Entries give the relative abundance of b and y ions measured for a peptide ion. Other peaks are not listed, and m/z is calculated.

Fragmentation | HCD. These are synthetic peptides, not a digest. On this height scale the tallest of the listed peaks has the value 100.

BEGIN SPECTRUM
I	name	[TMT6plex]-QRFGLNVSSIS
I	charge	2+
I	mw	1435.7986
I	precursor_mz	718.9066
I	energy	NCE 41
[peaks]
picco 473.277: 100 <b6^2>
picco 945.547: 49 <b6>
picco 566.327: 44 <b8^2>
picco 522.811: 22 <b7^2>
picco 609.843: 17 <b9^2>
picco 718.420: 13 <b4>
picco 831.504: 13 <b5>
picco 358.229: 11 <b1>
picco 219.134: 10 <y2>
picco 1218.679: 10 <b9>
picco 1131.647: 9 <b8>
picco 514.330: 8 <b2>
picco 416.256: 7 <b5^2>
picco 1044.615: 5 <b7>
picco 1079.584: 4 <y10>
picco 106.050: 2 <y1>
END SPECTRUM

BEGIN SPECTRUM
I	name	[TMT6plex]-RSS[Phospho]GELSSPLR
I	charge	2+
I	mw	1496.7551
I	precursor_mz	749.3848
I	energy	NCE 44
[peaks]
picco 175.119: 100 <y1>
picco 386.271: 23 <b1>
picco 672.404: 20 <y6>
picco 385.256: 15 <y3>
picco 858.468: 11 <y8>
picco 472.288: 9 <y4>
picco 559.320: 8 <y5>
picco 280.164: 6 <y5^2>
picco 413.687: 4 <b5^2>
picco 288.203: 3 <y2>
picco 801.446: 2 <y7>
END SPECTRUM

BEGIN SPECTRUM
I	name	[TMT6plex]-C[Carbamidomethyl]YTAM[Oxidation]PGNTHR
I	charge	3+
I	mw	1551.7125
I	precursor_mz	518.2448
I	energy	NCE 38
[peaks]
picco 681.343: 100 <y6>
picco 725.349: 52 <b4>
picco 654.312: 25 <b3>
picco 584.290: 22 <y5>
picco 341.175: 20 <y6^2>
picco 175.119: 19 <y1>
picco 553.264: 14 <b2>
picco 390.201: 10 <b1>
picco 527.268: 9 <y4>
picco 413.226: 6 <y3>
picco 312.178: 5 <y2>
picco 872.384: 5 <b5>
picco 828.378: 3 <y7>
picco 292.649: 2 <y5^2>
picco 414.693: 2 <y7^2>
END SPECTRUM

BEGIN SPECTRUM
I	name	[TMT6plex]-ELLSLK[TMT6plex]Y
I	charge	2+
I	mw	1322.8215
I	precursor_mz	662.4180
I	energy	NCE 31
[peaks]
picco 571.881: 100 <b6^2>
picco 739.455: 85 <y4>
picco 359.213: 63 <b1>
picco 585.381: 63 <b3>
picco 965.623: 63 <y6>
picco 472.297: 61 <b2>
picco 852.539: 57 <y5>
picco 672.413: 41 <b4>
picco 539.339: 35 <y2>
picco 652.423: 30 <y3>
picco 785.497: 28 <b5>
END SPECTRUM

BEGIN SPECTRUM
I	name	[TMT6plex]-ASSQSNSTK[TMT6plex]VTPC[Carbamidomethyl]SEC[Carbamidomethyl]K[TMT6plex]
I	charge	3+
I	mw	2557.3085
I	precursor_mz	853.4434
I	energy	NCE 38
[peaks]
picco 1009.464: 100 <y6>
picco 675.375: 88 <b9^2>
picco 775.433: 68 <b11^2>
picco 724.909: 62 <b10^2>
picco 1110.512: 37 <y7>
picco 536.306: 34 <y2>
picco 301.207: 30 <b1>
picco 376.276: 25 <y1>
picco 752.381: 20 <y4>
picco 603.330: 18 <b4>
picco 505.236: 16 <y6^2>
picco 388.239: 15 <b2>
picco 1209.581: 15 <y8>
picco 891.437: 13 <b7>
picco 804.405: 12 <b6>
picco 912.412: 12 <y5>
picco 475.271: 11 <b3>
picco 992.485: 11 <b8>
picco 665.349: 10 <y3>
picco 783.923: 10 <y9^2>
picco 834.447: 10 <y10^2>
picco 690.362: 9 <b5>
picco 877.963: 8 <y11^2>
picco 978.500: 8 <y13^2>
picco 1129.562: 8 <y16^2>
picco 1012.012: 6 <b15^2>
picco 1349.743: 6 <b9>
picco 1086.046: 4 <y15^2>
END SPECTRUM

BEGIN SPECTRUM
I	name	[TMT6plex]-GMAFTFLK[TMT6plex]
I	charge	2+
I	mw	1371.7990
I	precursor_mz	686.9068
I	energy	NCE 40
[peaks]
picco 489.269: 100 <b3>
picco 376.276: 95 <y1>
picco 418.232: 82 <b2>
picco 636.338: 76 <b4>
picco 287.192: 68 <b1>
picco 489.360: 58 <y2>
picco 636.428: 42 <y3>
picco 884.454: 40 <b6>
picco 997.538: 20 <b7>
picco 955.581: 18 <y6>
END SPECTRUM